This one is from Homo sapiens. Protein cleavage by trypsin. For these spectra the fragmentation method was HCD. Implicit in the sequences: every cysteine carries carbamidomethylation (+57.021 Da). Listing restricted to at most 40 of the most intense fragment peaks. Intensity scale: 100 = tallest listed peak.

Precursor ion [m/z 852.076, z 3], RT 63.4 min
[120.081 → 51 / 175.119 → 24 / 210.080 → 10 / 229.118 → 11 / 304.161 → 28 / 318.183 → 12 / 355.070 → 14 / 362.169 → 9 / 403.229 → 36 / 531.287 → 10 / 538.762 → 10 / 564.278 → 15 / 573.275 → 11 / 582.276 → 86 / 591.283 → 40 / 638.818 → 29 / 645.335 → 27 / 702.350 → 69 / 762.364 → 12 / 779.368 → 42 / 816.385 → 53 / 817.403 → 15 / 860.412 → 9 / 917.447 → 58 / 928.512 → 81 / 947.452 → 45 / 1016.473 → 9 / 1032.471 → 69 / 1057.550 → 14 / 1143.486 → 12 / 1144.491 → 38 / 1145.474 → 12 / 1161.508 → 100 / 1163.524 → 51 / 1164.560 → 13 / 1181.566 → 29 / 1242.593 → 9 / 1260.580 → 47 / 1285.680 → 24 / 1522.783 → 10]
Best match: SEPHLNTPAFSLVEDTNGNQVER, 0.99
Theoretical neutral mass: 2553.2096 Da; Backbone bonds with an ion: 15 of 22; Observed mass: 2553.206 Da; Residues the ladder does not order: S1-L5, N6-T7, P8-A9, F10-S11
Peak annotations: {"immonium F": 120.081, "y1": 175.119, "internal VE": 229.118, "y2": 304.161, "y3": 403.229, "y4": 531.287, "b10-18^2+": 538.762, "b5": 564.278, "b11-18^2+": 582.276, "b11^2+": 591.283, "b12-18^2+": 638.818, "y5": 645.335, "y6": 702.350, "b7": 779.368, "y7": 816.385, "y8": 917.447, "b9": 947.452, "y9": 1032.471, "y10-18": 1143.486, "y10-17": 1144.491, "y10": 1161.508, "b11": 1181.566, "y11": 1260.580}